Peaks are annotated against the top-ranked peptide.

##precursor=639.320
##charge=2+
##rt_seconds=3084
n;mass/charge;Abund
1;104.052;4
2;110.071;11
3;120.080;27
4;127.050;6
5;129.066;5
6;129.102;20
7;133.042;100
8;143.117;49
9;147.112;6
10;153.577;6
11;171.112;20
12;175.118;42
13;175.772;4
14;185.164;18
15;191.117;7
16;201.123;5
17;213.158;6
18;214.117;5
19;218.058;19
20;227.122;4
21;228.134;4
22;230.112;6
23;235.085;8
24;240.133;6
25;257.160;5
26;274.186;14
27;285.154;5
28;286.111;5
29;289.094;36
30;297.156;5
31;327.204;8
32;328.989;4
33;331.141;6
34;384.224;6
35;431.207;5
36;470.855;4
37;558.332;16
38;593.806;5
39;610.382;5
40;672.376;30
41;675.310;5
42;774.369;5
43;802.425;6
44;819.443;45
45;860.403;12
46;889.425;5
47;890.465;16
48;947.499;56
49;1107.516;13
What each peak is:
120.080	F immonium
129.066	int GA
133.042	C(cam) immonium
143.117	a2+
171.112	b2+
175.118	y1+
185.164	int IV-CO
213.158	int IV
218.058	int C(cam)G
228.134	int NI
257.160	y2-NH3+
274.186	y2+
285.154	int GNI
286.111	int NGN
289.094	int C(cam)GA
327.204	int NIV
331.141	b3+
384.224	int GNIV
558.332	y5+
672.376	y6+
802.425	y7-NH3+
819.443	y7+
947.499	y9+
Proposed sequence: GLC(cam)GAFNGNIVR
Confidence: near certain, 99%
Explained intensity: 74%
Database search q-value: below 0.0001
Source protein: ATP synthase gamma chain (atpG, A0A0K2G6Y5)
Location: 86-97
Residues whose order the peaks leave open: G1-L2, G4-A5, G8-I10

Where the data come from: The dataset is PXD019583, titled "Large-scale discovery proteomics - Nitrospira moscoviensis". In terms of species, the sample is from Nitrospira moscoviensis. Sample details: run type: fraction series; strain: M-1; genome: NZ_CP011801.1; material: cells; medium: NOB mineral salts medium with nitrite; setting: membrane bioreactor, steady state; extract: soluble protein fraction, high pH reversed-phase fractionated; fraction: high pH fraction 8. Cleaved with trypsin. Recorded on Q Exactive.